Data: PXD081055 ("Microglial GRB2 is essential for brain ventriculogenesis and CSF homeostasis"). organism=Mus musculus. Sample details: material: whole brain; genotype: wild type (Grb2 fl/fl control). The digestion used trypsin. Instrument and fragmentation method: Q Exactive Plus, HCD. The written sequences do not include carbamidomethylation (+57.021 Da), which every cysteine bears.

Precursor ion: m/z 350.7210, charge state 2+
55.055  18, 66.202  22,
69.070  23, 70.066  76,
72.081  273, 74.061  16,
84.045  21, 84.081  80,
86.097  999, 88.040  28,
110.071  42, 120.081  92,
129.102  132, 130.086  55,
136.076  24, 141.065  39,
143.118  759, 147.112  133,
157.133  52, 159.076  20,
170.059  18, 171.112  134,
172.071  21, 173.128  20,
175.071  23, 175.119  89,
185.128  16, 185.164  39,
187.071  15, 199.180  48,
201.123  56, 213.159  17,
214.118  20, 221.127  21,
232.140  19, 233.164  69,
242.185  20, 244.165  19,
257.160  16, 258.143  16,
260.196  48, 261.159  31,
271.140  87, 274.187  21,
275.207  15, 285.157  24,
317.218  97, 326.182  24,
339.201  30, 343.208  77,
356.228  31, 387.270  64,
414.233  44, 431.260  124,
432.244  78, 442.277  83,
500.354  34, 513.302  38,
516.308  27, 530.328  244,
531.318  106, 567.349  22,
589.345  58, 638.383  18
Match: GLVNGLK, probability 99%
Mods: none; Monoisotopic mass: 699.4279 Da; Error: -0.7 ppm; Explained intensity: 67%; Bonds covered: 5 of 6; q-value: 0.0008; Order not shown by the fragments: G1-L2
Annotation: 147.112 [y1 +K], 260.196 [y2 +L], 317.218 [y3 +G], 431.260 [y4 +N], 530.328 [y5 +V], 171.112 [b2 +GL], 129.102 [y1-H2O], 130.086 [y1-NH3], 414.233 [y4-NH3], 513.302 [y5-NH3], 143.118 [a2], 242.185 [a3], 172.071 [internal-NG], 185.164 [internal-LV-CO], 213.159 [internal-LV], 214.118 [internal-VN], 271.140 [internal-VNG], 285.157 [internal-NGL], 72.081 [immonium V], 84.081 [immonium K-NH3], 86.097 [immonium L/I]